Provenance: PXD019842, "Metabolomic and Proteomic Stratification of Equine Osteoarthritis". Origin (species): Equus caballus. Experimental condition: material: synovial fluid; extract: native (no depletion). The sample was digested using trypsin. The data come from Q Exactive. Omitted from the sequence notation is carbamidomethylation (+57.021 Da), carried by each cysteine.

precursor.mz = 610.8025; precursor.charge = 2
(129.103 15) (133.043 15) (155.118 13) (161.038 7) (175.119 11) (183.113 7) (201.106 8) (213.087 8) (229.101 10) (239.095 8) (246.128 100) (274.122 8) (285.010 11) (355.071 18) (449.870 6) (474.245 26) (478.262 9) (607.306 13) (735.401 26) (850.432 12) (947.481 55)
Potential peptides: {"CLPDKETTTR": "99%"}
Formula: C49H85N15O19S; Mass error: +3.1 ppm; Matched intensity: 73%; Bonds covered: 6 of 9; Protein match: Prothrombin (F2, F7BFJ1); Residues: 482-491; Protein's organism: Equus caballus; Observed mass: 1219.590 Da; Residues whose order the peaks leave open: C1-L2
Peak identities:
(129.103 15)[?] (133.043 15)[a1] (155.118 13)[?] (161.038 7)[?] (175.119 11)[y1] (183.113 7)[?] (201.106 8)[?] (213.087 8)[int. PD] (229.101 10)[?] (239.095 8)[?] (246.128 100)[a2] (274.122 8)[b2] (285.010 11)[?] (355.071 18)[?] (449.870 6)[?] (474.245 26)[y8 2+] (478.262 9)[y4] (607.306 13)[y5] (735.401 26)[y6] (850.432 12)[y7] (947.481 55)[y8]